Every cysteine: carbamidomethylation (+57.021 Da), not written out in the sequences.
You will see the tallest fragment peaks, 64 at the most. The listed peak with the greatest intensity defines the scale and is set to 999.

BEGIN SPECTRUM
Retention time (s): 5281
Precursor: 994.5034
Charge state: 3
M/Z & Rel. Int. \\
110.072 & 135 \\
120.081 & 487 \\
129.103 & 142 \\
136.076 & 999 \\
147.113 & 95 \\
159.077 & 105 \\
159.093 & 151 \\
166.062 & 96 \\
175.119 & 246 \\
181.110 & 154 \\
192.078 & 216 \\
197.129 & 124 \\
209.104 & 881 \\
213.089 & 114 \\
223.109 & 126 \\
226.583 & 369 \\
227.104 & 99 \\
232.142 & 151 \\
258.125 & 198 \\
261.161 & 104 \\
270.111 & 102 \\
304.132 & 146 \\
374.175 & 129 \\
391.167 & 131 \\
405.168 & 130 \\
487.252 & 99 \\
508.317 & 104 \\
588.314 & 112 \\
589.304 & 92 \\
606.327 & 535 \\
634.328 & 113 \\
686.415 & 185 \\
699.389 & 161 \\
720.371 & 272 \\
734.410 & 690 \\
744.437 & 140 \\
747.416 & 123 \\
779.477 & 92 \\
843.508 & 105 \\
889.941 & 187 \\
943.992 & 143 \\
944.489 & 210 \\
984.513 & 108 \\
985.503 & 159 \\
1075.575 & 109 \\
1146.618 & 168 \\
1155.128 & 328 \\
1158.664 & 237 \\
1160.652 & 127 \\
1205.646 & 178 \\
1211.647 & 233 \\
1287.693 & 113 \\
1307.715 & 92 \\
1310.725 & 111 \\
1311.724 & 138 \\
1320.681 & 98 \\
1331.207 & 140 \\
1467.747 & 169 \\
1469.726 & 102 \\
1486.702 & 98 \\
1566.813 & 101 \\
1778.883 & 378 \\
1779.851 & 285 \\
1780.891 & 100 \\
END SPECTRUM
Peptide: ASYSYTPVIIHFENNSPFAVVEELVR [90%]
Formula: C138H205N33O41; Theoretical neutral mass: 2980.4971 Da; Share of listed intensity explained: 30%; Backbone bonds with an ion: 8 of 25; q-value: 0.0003; Order not fixed by the main ion series: A1-S2, Y3-Y5, P7-I10, H11-S16, P17-A19, V21-V25
Fragment matches: 110.072 immonium H | 120.081 immonium F | 136.076 immonium Y | 159.077 b2 | 175.119 y1 | 304.132 b3-H2O | 391.167 b4-H2O | 744.437 y6 | 843.508 y7 | 943.992 y16^2 | 944.489 y16^2 isotope | 1146.618 y20-NH3^2 | 1155.128 y20^2 | 1158.664 y10 | 1205.646 y21^2

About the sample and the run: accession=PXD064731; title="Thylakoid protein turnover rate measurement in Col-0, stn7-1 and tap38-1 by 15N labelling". The sample originates from Arabidopsis thaliana. The study asks how state transitions affect thylakoid protein turnover in Arabidopsis. In vivo 15N labelling was used to measure turnover rates in wild type Col-0 and in stn7-1 and tap38-1 knockout mutants, which are locked in State I and State II respectively. Only two wild-type runs, at labelling time points T0 and T1, are present here. Recorded for this sample: strain: Col-0; genotype: wild type; treatment: 15N metabolic labelling. Digestion was done with trypsin. Instrument: Orbitrap Exploris 240 (fragmentation by HCD).